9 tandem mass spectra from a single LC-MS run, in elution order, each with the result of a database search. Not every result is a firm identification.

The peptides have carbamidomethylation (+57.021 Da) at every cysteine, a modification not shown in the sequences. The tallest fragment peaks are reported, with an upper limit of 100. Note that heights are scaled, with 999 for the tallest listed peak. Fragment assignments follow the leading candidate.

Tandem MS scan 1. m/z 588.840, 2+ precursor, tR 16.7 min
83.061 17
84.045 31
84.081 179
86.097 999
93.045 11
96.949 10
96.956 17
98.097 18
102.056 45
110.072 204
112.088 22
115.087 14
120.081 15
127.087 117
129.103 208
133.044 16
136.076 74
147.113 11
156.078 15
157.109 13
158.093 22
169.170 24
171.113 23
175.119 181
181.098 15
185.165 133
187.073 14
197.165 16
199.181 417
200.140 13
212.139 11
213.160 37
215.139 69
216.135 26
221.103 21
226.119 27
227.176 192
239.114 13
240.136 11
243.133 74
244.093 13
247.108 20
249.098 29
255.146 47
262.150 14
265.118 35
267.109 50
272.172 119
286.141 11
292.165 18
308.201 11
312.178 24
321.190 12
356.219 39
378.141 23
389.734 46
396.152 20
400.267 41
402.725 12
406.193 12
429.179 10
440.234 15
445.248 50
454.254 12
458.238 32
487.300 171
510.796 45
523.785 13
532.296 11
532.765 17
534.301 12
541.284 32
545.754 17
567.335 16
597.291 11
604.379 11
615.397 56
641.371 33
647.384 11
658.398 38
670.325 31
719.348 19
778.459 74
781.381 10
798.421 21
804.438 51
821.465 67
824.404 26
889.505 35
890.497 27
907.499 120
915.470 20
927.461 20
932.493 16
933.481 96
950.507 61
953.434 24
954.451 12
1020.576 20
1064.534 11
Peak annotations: none
ID: no peptide assigned

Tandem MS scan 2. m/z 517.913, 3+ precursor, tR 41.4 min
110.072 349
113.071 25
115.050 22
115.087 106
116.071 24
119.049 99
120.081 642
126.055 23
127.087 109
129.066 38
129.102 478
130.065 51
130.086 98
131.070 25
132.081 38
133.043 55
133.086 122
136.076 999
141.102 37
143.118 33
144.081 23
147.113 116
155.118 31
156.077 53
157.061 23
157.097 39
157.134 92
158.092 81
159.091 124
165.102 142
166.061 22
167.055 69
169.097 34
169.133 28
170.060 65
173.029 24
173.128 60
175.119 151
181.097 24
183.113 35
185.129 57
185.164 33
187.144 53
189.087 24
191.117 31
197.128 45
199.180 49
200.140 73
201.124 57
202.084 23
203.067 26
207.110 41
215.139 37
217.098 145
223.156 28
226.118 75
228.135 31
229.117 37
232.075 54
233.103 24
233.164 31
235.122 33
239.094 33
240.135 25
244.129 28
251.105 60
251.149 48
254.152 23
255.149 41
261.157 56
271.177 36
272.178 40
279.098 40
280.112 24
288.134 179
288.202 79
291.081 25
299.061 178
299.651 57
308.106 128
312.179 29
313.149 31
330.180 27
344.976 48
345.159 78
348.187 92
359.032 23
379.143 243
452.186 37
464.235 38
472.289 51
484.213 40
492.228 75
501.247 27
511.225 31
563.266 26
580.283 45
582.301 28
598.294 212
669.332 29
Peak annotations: 110.07 (imm(H)) | 120.08 (imm(F)) | 129.10 (y1-H2O) | 130.09 (y1-NH3) | 133.04 (imm(C(cam))) | 136.08 (imm(Y)) | 141.10 (int AP-CO) | 147.11 (y1) | 157.13 (int AL-CO) | 169.10 (int AP) | 185.13 (int AL) | 201.12 (int ID-CO) | 202.08 (int SN) | 229.12 (int ID) | 232.08 (int CA) | 244.13 (y2-NH3) | 261.16 (y2) | 279.10 (int DY) | 280.11 (a2) | 299.65 (y5 2+) | 308.11 (b2) | 330.18 (y3-H2O) | 345.16 (int CAL) | 348.19 (y3) | 379.14 (b3) | 452.19 (int PH[+15.9949]SN) | 464.24 (a4) | 484.21 (y4-NH3) | 492.23 (b4) | 580.28 (y5-H2O) | 598.29 (y5) | 669.33 (y6)
ID: FCALIDYAPH[+15.9949]SNK
P(correct): 55%
Also possible: FCALIDYAP[+15.9949]HSNK, 15%
The peaks do not settle the modification site.

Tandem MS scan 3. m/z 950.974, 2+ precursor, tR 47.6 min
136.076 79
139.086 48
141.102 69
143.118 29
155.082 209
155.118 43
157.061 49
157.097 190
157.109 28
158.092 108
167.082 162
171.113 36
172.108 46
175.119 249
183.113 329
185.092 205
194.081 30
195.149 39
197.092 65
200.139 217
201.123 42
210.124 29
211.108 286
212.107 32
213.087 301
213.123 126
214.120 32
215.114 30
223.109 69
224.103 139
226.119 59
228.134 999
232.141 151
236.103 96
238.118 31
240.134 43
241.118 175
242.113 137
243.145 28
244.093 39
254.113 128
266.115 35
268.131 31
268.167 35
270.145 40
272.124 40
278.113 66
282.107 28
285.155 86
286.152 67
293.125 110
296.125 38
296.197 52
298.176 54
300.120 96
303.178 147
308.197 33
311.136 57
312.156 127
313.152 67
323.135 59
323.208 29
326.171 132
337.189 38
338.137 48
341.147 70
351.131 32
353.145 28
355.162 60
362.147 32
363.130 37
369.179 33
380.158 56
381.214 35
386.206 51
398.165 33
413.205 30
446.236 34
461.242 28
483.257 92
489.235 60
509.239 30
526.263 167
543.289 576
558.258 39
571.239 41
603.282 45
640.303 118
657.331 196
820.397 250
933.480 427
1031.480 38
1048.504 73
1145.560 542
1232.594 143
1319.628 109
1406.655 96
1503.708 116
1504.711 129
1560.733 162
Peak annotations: 136.08 (imm(Y)) | 143.12 (int IG-CO) | 155.08 (int GP) | 157.10 (int PS-CO) | 157.11 (y1-H2O) | 158.09 (y1-NH3) | 167.08 (int PS-H2O) | 171.11 (int IG) | 175.12 (y1) | 185.09 (int PS) | 200.14 (a2) | 210.12 (b2-H2O) | 211.11 (b2-NH3) | 213.09 (int PD) | 213.12 (int PE[+14.0157]-CO) | 215.11 (y2-NH3) | 223.11 (int PE[+14.0157]-H2O) | 224.10 (int GPS-H2O) | 228.13 (b2) | 232.14 (y2) | 241.12 (int PE[+14.0157]) | 242.11 (int GPS) | 254.11 (int PSS-H2O) | 268.17 (int IGP) | 272.12 (int PSS) | 278.11 (int YN) | 282.11 (int SPD-H2O) | 285.16 (int NIG) | 286.15 (y3-NH3) | 300.12 (int SPD) | 303.18 (y3) | 312.16 (int PE[+14.0157]A) | 323.21 (b3-H2O) | 326.17 (int PDI) | 355.16 (int NPE[+14.0157]) | 369.18 (int PE[+14.0157]AG) | 381.21 (b4-NH3) | 413.21 (int SPDI) | 446.24 (y4) | 489.24 (int PDIY) | 526.26 (y5-NH3) | 543.29 (y5) | 571.24 (int PSSSPD) | 603.28 (int PDIYN) | 640.30 (y6-NH3) | 657.33 (y6) | 820.40 (y7) | 933.48 (y8) | 1031.48 (y9-NH3) | 1048.50 (y9) | 1145.56 (y10) | 1232.59 (y11) | 1319.63 (y12) | 1406.66 (y13) | 1503.71 (y14) | 1504.71 (y14 M+1) | 1560.73 (y15)
ID: LNIGPSSSPDIYNPE[+14.0157]AGR
P(correct): 90%
Also possible: nothing close

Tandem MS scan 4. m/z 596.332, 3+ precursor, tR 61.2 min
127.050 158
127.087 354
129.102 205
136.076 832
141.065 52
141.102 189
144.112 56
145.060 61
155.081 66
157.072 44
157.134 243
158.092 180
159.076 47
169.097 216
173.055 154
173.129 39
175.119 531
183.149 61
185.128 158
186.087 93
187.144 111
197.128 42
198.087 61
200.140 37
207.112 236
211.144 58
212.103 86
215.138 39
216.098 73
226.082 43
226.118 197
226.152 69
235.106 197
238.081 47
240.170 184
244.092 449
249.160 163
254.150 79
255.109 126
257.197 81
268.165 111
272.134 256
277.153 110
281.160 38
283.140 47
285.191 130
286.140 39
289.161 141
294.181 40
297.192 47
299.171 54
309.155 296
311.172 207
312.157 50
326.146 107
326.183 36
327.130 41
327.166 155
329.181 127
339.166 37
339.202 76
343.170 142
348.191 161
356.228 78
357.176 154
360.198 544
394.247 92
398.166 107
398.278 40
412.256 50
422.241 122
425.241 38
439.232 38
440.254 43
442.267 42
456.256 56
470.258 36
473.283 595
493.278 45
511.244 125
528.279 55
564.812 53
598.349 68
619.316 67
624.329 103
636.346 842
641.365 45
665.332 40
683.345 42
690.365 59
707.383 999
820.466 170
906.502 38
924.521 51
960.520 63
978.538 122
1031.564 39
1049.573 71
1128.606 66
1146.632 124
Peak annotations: 136.08 (imm(Y)) | 141.07 (int GT-H2O) | 141.10 (int PA-CO) | 145.06 (a2) | 157.13 (int AI-CO) | 158.09 (y1-NH3) | 159.08 (int GT) | 169.10 (int PA) | 173.06 (b2) | 175.12 (y1) | 183.15 (int LP-CO) | 185.13 (int AI) | 186.09 (int AN) | 187.14 (int TI-CO) | 197.13 (int TI-H2O) | 207.11 (int AY-CO) | 211.14 (int LP) | 215.14 (int TI) | 216.10 (a3) | 226.08 (b3-H2O) | 226.12 (int PAG) | 235.11 (int AY) | 244.09 (b3) | 249.16 (int YL-CO) | 257.20 (int IK[+43.0058]-CO) | 272.13 (y2-NH3) | 277.15 (int YL) | 285.19 (int IK[+43.0058]) | 289.16 (y2) | 299.17 (int LAN) | 327.17 (int PAGT) | 329.18 (a4) | 339.17 (b4-H2O) | 339.20 (int LPAG) | 343.17 (y3-NH3) | 348.19 (int IAY) | 356.23 (int AIK[+43.0058]) | 357.18 (b4) | 360.20 (y3) | 398.28 (int IK[+43.0058]L) | 456.26 (y4-NH3) | 473.28 (y4) | 528.28 (b5) | 564.81 (y11-H2O 2+) | 619.32 (y5-NH3) | 624.33 (b6-NH3) | 636.35 (y5) | 641.37 (b6) | 707.38 (y6) | 820.47 (y7) | 960.52 (y9-H2O) | 978.54 (y9) | 1031.56 (y10-H2O) | 1049.57 (y10) | 1128.61 (y11-H2O) | 1146.63 (y11)
ID: GDAIK[+43.0058]LPAGTIAYLANR
P(correct): 90%
Also possible: nothing close

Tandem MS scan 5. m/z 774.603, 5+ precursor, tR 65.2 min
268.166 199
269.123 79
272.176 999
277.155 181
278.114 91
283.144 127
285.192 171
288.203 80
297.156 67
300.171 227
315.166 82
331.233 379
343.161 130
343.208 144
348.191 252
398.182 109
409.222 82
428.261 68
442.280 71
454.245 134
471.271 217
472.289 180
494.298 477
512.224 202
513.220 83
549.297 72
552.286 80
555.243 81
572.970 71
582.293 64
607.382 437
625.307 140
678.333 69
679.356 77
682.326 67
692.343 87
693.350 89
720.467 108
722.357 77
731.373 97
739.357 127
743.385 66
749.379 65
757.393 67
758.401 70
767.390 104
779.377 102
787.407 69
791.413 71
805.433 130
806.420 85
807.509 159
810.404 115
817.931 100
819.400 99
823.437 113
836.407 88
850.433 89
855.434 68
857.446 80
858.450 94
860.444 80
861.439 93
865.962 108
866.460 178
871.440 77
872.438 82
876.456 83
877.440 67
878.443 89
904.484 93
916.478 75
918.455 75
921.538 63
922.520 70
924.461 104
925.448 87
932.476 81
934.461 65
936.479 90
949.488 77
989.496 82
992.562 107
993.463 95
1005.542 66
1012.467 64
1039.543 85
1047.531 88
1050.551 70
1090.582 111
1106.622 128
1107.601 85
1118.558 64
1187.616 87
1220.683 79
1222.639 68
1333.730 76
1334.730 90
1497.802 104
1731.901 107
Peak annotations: 272.18 (a2) | 297.16 (int NSI-H2O) | 300.17 (b2) | 315.17 (int NSI) | 331.23 (y3) | 348.19 (int IYA) | 398.18 (int PHY) | 454.25 (b3-NH3) | 471.27 (b3) | 494.30 (y4) | 512.22 (int PHYN) | 607.38 (y5) | 625.31 (int PHYNL) | 693.35 (b12-NH3 2+) | 720.47 (y6) | 739.36 (int PHYNLN) | 757.39 (b13-NH3 2+) | 807.51 (y7) | 857.45 (y15-NH3 2+) | 865.96 (y15 2+) | 866.46 (y15 2+ M+1) | 921.54 (y8) | 992.56 (y9) | 1047.53 (b9-H2O) | 1106.62 (y10) | 1118.56 (b19 2+) | 1333.73 (y12) | 1334.73 (y12 M+1)
ID: WLK[+43.0058]LSAEHGSLHKNTM[+15.9949]FVPHYNLNANSIIYALK
P(correct): 40%
Also possible: nothing close

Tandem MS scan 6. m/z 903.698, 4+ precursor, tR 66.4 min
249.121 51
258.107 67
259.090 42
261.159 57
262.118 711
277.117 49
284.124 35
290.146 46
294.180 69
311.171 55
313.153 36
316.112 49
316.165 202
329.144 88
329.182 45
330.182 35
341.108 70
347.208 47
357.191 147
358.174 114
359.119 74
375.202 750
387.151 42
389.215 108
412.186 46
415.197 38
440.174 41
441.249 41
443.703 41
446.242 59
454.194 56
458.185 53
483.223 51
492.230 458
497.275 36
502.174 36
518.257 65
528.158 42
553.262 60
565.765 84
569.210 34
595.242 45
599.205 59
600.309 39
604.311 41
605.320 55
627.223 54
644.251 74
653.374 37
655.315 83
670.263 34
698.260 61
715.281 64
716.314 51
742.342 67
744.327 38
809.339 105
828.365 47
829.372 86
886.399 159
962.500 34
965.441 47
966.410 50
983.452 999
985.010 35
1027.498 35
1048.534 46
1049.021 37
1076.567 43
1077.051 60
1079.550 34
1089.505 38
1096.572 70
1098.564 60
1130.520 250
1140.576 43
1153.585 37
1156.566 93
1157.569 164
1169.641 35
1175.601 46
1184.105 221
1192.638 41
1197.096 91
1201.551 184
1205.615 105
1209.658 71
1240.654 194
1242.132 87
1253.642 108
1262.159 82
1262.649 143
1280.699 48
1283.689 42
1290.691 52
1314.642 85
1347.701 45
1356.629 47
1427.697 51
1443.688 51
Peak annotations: 258.11 (int AGE) | 261.16 (int FL) | 262.12 (b2) | 290.15 (y2) | 311.17 (int ISQ-H2O) | 316.11 (int GEE) | 316.17 (int AFP) | 329.14 (int DNV) | 329.18 (int ISQ) | 341.11 (int EDN-H2O) | 347.21 (a3) | 357.19 (b3-H2O) | 358.17 (b3-NH3) | 359.12 (int EDN) | 375.20 (b3) | 387.15 (int AGEE) | 389.22 (y3) | 415.20 (y7 2+) | 443.70 (y8 2+) | 446.24 (b4) | 458.19 (int EDNV) | 483.22 (y9-H2O 2+) | 492.23 (y9 2+) | 497.28 (int PVK[+43.0058]E) | 518.26 (y4) | 565.77 (y10 2+) | 595.24 (int PGSSHE) | 604.31 (y16 3+) | 655.32 (y5) | 742.34 (y6) | 744.33 (b7-NH3) | 829.37 (y7) | 886.40 (y8) | 965.44 (y9-H2O) | 983.45 (y9) | 1048.53 (y18 2+) | 1130.52 (y10) | 1140.58 (b20-H2O 2+) | 1153.59 (y20-NH3 2+) | 1197.10 (b21-H2O 2+) | 1201.55 (y11) | 1205.62 (y21 2+) | 1253.64 (y22-NH3 2+) | 1262.16 (y22 2+) | 1314.64 (y12) | 1443.69 (y13)
ID: NFLAGEEDNVISQVERPVK[+43.0058]ELAFPGSSHEVDR
P(correct): 25%
Also possible: nothing close

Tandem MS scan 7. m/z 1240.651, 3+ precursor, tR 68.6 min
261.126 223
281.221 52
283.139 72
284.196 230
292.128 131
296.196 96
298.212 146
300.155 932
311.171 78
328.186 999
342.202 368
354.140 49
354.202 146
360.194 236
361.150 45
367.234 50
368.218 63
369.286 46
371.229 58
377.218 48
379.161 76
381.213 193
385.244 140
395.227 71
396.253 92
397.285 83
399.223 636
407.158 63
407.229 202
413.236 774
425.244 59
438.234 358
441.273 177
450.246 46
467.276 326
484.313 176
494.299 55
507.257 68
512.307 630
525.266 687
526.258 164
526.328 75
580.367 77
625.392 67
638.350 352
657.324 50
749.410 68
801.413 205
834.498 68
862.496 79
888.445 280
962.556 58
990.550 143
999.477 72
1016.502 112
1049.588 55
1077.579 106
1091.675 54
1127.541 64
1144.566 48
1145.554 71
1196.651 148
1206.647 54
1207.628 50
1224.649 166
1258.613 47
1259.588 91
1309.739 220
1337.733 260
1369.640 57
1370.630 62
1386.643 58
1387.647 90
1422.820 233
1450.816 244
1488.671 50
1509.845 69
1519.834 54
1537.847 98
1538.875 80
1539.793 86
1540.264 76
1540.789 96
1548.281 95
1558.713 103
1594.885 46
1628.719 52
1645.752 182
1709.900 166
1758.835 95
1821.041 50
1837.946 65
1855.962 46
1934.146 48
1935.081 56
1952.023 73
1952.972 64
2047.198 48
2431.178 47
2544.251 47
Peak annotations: 283.14 (int PGQ) | 292.13 (int SGF) | 298.21 (int LAI) | 300.16 (int DLA) | 311.17 (int PVN) | 328.19 (b3) | 342.20 (int LDL) | 361.15 (int QSY-H2O) | 371.23 (int LLSG) | 379.16 (int QSY) | 381.21 (y3) | 413.24 (int LDLA) | 438.23 (y4) | 441.27 (b4) | 484.31 (a5) | 494.30 (b5-H2O) | 507.26 (y5-H2O) | 512.31 (b5) | 525.27 (y5) | 625.39 (b6) | 638.35 (y6) | 801.41 (y7) | 888.45 (y8) | 999.48 (y9-NH3) | 1016.50 (y9) | 1127.54 (y10-NH3) | 1144.57 (y10) | 1207.63 (y33 3+) | 1259.59 (y11) | 1369.64 (y12-H2O) | 1370.63 (y12-NH3) | 1387.65 (y12) | 1548.28 (y28 2+) | 1558.71 (y14) | 1628.72 (y15-NH3) | 1645.75 (y15) | 1758.84 (y16)
ID: VLDLAIPVNRPGQLQSFLLSGNQN[+0.9840]QQSYLSGFSK
P(correct): 65%
Also possible: VLDLAIPVNRPGQLQSFLLSGNQNQ[+0.9840]QSYLSGFSK, 20%; VLDLAIPVNRPGQLQSFLLSGNQ[+0.9840]NQQSYLSGFSK, 10%
The peaks do not settle the modification site.

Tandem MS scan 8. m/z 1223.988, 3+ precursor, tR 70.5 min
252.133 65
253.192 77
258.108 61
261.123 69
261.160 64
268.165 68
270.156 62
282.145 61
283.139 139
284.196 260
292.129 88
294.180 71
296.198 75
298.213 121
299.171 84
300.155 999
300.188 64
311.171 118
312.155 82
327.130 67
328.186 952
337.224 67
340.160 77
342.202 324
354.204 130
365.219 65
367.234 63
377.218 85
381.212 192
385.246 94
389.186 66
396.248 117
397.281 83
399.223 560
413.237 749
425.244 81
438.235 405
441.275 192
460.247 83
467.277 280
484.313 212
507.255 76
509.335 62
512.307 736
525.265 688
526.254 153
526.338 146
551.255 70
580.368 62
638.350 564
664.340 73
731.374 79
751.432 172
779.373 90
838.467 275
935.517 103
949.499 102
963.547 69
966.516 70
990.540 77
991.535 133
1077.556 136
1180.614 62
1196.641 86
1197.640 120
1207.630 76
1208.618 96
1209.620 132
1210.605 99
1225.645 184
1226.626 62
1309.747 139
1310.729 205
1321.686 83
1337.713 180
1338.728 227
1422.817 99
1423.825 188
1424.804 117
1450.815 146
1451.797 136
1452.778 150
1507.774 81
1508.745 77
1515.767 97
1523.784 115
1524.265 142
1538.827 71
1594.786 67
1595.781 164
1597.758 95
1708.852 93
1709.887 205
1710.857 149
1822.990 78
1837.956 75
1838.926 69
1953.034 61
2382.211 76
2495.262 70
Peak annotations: 283.14 (int PGQ) | 292.13 (int SGF) | 298.21 (int LAI) | 299.17 (int GQI) | 300.16 (int DLA) | 300.19 (a3) | 311.17 (y6-NH3 2+) | 328.19 (b3) | 342.20 (int LDL) | 381.21 (y3) | 413.24 (int LDLA) | 438.24 (y4) | 441.28 (b4) | 484.31 (a5) | 507.26 (y5-H2O) | 512.31 (b5) | 525.27 (y5) | 638.35 (y6) | 751.43 (y7) | 838.47 (y8) | 949.50 (y9-NH3) | 966.52 (y9) | 1077.56 (y10-NH3) | 1209.62 (y11) | 1508.75 (y14) | 1595.78 (y15) | 1708.85 (y16) | 1709.89 (b32-H2O 2+)
ID: VLDLAIPVNRPGQIQSFLLSGNQN[+0.9840]QQSILSGFSK
P(correct): 35%
Also possible: VLDLAIPVNRPGQIQSFLLSGN[+0.9840]QNQQSILSGFSK, 15%; VLDLAIPVNRPGQIQSFLLSGNQ[+0.9840]NQQSILSGFSK, 10%; VLDLAIPVNRPGQIQSFLLSGNQNQ[+0.9840]QSILSGFSK, 10%
The peaks do not settle the modification site.

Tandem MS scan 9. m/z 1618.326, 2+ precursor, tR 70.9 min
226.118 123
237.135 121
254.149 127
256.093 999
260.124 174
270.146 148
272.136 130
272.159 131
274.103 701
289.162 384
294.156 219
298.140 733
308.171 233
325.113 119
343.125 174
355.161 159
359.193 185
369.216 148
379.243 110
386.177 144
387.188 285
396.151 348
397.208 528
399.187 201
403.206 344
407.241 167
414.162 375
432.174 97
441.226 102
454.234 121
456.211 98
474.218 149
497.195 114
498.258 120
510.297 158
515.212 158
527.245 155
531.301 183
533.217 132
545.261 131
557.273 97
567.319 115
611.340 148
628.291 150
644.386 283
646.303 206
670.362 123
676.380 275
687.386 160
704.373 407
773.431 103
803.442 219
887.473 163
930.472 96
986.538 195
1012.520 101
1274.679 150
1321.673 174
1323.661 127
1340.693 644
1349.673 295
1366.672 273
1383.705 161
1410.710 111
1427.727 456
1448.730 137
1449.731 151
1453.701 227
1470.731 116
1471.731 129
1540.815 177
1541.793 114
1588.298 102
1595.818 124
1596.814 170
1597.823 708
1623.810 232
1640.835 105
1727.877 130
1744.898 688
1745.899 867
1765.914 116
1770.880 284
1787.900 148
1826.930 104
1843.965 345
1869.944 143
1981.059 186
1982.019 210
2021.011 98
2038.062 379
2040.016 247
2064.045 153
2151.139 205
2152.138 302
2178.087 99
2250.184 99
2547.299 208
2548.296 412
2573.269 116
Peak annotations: none
ID: no peptide assigned

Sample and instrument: Enzymatic digestion was performed using trypsin. Fragmentation was done with HCD.